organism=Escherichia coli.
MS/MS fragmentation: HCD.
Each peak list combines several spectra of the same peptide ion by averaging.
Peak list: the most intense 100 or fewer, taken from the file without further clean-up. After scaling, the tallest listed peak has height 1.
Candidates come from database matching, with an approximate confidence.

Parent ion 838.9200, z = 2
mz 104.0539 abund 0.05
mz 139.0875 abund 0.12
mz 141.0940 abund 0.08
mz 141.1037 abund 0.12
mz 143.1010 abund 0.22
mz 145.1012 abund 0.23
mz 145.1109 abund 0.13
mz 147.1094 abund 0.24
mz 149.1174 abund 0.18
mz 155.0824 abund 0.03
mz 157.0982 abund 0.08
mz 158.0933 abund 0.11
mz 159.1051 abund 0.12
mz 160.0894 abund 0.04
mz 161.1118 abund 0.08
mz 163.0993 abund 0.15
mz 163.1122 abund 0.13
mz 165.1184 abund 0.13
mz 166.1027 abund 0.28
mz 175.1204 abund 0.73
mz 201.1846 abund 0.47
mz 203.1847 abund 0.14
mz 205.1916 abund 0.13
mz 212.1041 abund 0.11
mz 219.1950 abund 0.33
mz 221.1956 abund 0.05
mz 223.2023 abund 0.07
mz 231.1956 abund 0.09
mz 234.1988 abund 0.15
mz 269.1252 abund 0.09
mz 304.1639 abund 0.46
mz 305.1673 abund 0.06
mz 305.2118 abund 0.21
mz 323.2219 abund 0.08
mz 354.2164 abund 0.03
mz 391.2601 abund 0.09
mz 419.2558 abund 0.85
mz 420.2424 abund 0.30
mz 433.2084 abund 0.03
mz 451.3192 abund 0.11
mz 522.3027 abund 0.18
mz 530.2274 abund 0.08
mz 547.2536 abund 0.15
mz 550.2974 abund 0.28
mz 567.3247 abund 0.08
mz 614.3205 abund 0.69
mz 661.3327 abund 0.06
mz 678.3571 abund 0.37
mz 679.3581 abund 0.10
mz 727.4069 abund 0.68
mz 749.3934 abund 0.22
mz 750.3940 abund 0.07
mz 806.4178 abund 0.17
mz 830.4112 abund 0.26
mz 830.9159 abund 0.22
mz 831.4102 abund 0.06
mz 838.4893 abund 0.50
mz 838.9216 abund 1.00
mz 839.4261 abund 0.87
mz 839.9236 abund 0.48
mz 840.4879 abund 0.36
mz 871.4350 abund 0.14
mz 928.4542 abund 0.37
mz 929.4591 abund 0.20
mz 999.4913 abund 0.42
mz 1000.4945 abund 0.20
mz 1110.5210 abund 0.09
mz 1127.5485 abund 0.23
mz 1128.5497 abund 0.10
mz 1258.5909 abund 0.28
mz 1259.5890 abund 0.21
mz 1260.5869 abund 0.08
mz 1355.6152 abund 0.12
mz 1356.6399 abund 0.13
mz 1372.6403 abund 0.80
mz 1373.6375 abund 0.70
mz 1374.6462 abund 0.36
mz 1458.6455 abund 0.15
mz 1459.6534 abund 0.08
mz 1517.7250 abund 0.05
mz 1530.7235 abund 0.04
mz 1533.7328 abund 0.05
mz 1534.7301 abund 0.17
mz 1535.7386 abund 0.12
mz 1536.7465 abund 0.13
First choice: [+304.2054]-NMQAGPNINEER
Certainty: very strong, 99%
Mods: an iTRAQ 8-plex tag on the N-terminus | Chemical formula: C61[13C]7H113N22[15N]O24S | Theoretical neutral mass: 1675.8255 Da | Source protein: Periplasmic nitrate reductase (napA, P33937) | Protein positions: 483-494 | Protein's organism: Escherichia coli | Order not shown by the fragments: P6-I8
Annotated peaks: M immonium at 104.0539, internal-GP at 155.0824, y1-NH3 at 158.0933, y1 at 175.1204, internal-PN at 212.1041, internal-GPN at 269.1252, y2 at 304.1639, y2 isotope at 305.1673, whole tag at 305.2118, a1 at 391.2601, b1 at 419.2558, y3 at 433.2084, a2 at 522.3027, y4-NH3 at 530.2274, y4 at 547.2536, b2 at 550.2974, b3-NH3 at 661.3327, b3 at 678.3571, b3 isotope at 679.3581, b4 at 749.3934, b4 isotope at 750.3940, b5 at 806.4178, prec-NH3++ at 830.4112, prec-NH3++ isotope at 830.9159, prec-NH3++ 2nd isotope at 831.4102, prec++ at 838.9216, prec++ isotope at 839.4261, prec++ 2nd isotope at 839.9236, y7 at 871.4350, y8 at 928.4542, y8 isotope at 929.4591, y9 at 999.4913, y9 isotope at 1000.4945, y10-NH3 at 1110.5210, y10 at 1127.5485, y10 isotope at 1128.5497, y11 at 1258.5909, y11 isotope at 1259.5890, y11 2nd isotope at 1260.5869, b10-NH3 at 1356.6399